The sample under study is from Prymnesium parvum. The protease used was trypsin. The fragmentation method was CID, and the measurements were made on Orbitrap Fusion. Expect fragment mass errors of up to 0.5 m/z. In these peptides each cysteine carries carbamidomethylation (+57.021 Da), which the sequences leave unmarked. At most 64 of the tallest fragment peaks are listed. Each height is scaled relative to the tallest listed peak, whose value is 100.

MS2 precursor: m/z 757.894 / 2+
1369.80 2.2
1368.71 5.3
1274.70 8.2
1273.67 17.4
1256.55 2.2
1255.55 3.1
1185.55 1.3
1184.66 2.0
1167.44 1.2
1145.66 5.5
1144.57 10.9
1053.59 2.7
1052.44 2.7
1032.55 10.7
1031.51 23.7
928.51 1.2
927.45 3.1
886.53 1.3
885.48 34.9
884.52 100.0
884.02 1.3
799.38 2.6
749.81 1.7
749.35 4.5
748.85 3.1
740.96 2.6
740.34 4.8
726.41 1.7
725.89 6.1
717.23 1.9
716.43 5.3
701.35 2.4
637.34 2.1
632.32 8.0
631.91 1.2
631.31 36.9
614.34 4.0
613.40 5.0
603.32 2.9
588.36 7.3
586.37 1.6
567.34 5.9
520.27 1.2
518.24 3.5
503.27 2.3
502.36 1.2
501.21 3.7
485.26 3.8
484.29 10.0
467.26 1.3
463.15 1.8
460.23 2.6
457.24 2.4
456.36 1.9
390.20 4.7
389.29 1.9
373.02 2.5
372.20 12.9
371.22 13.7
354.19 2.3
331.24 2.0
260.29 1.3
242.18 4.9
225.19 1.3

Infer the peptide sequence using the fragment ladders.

The precursor is at m/z 757.894, its charge is 2+, and its neutral mass is 1513.773 Da.

y ladder (C-terminus first), start = water + proton (19.018):
y(n) 331.24: +312.22 = a mass that would fit R + R
y(n) 460.23: +128.99 = E
y(n) 588.36: +128.13 = K/Q
y(n) 716.43: +128.07 = K/Q
y(n) 884.52: +168.09 = a gap consistent with A + P
y(n) 1031.51: +146.99 = a mass that would fit F, or M(+15.99)
y(n) 1144.57: +113.06 = L/I
y(n) 1273.67: +129.10 = E
The gap from the last y ion to the whole peptide (MH+) is 241.11, which corresponds to a gap consistent with K/Q + L/I

Start at 1.007 (a proton) and follow the b series from the N-terminus:
b(n) 371.22: +370.21 = a gap, not read here
b(n) 484.29: +113.07 = L/I
b(n) 631.31: +147.02 = a mass that would fit F, or M(+15.99)
b(n) 799.38: +168.07 = a gap consistent with A + P
b(n) 927.45: +128.07 = K/Q
b(n) 1255.55: +328.10 = a gap, not read here
b(n) 1368.71: +113.16 = L/I
Spacing between the final b ion and MH+ minus water: 128.06 = K/Q

Between the cleavages of b 1255.55 and y 331.24, by the precursor mass: 71.00 = A

Sequence with mass gaps: [gap 241.11]EL[gap 147.02][gap 168.07](K/Q)(K/Q)EAL(K/Q). L = Leu or Ile.

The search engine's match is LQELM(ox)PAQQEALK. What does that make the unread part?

241.11 Da is LQ, whose residues add up to 241.143.
147.02 Da is M(ox), whose residues add up to 147.035.
168.07 Da is PA, whose residues add up to 168.090.
The whole peptide comes to 1513.781 Da, against 1513.773 measured.

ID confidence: 99%
Fragment assignments:
| m/z | ion |
|---|---|
| 225.19 | b2-NH3 |
| 331.24 | y3 |
| 354.19 | b3-NH3 |
| 371.22 | b3 |
| 460.23 | y4 |
| 467.26 | b4-NH3 |
| 484.29 | b4 |
| 485.26 | b4 iso1 |
| 588.36 | y5 |
| 603.32 | a5 |
| 613.40 | b5-H2O |
| 631.31 | b5 |
| 637.34 | y11²⁺ |
| 701.35 | y12²⁺ |
| 716.43 | y6 |
| 717.23 | y6 iso1 |
| 748.85 | parent-H2O²⁺ |
| 799.38 | b7 |
| 884.52 | y8 |
| 885.48 | y8 iso1 |
| 927.45 | b8 |
| 928.51 | b8 iso1 |
| 1031.51 | y9 |
| 1032.55 | y9 iso1 |
| 1144.57 | y10 |
| 1145.66 | y10 iso1 |
| 1255.55 | b11 |
| 1273.67 | y11 |
| 1274.70 | y11 iso1 |
| 1368.71 | b12 |
| 1369.80 | b12 iso1 |